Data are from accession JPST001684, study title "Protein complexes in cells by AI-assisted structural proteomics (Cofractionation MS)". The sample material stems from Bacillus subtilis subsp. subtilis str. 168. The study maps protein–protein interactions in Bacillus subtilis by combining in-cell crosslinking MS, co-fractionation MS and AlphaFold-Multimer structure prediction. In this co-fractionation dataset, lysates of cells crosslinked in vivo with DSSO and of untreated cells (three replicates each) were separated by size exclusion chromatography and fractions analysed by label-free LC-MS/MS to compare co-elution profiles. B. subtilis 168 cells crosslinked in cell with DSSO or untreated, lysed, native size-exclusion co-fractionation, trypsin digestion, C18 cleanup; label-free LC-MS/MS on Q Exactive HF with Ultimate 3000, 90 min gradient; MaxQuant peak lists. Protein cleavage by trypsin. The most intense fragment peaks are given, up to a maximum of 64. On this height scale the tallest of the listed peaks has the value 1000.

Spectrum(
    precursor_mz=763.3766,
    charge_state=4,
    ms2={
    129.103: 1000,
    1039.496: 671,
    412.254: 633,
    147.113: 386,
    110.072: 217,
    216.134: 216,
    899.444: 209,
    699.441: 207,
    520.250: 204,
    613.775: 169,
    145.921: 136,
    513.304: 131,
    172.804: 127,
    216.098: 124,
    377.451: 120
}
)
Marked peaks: y1-H2O (129.103), y10 (1039.496), y4 (412.254), y1 (147.113), Imm-H (110.072), internal-SK (216.134), y10++ (520.250), b10++ (613.775), y5 (513.304), internal-SQ (216.098)
Suggested sequence: IENMREQHTSIISQESKPADNETPPAK, 0.60